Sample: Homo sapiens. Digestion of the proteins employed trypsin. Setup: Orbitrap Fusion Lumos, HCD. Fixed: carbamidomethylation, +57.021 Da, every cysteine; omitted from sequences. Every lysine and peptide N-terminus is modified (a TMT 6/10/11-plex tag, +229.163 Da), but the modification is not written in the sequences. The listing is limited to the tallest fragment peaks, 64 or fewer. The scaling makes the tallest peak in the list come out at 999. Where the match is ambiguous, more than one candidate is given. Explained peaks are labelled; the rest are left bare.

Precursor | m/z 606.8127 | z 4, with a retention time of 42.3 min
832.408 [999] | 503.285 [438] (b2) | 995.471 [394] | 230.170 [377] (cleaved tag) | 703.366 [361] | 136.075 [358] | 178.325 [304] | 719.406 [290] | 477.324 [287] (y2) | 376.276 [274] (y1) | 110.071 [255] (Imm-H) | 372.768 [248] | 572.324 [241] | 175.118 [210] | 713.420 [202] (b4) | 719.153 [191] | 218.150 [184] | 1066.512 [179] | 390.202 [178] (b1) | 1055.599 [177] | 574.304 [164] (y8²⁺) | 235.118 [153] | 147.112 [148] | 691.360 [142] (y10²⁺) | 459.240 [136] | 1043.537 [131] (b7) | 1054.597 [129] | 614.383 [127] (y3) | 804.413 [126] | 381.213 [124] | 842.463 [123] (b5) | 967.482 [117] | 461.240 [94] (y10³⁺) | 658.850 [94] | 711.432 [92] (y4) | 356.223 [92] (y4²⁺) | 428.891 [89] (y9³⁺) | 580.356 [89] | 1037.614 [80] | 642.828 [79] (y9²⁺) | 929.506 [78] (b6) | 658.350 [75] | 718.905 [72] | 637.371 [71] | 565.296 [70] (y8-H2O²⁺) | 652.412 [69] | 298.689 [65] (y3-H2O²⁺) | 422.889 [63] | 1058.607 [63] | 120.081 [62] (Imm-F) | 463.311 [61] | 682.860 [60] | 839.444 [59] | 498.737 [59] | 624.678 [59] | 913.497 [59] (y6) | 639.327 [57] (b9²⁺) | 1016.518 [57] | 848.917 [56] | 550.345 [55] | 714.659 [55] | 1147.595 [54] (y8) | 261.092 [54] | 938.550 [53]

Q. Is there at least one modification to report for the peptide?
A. No.

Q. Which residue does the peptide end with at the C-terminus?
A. Lysine (K)

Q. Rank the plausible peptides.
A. CLPIESNPHSFDSPHTK
Conf.: very high

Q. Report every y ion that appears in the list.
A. y1, y2, y3, y4, y6, y8, y9 and y10.

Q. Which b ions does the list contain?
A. b1, b2, b4, b5, b6, b7 and b9.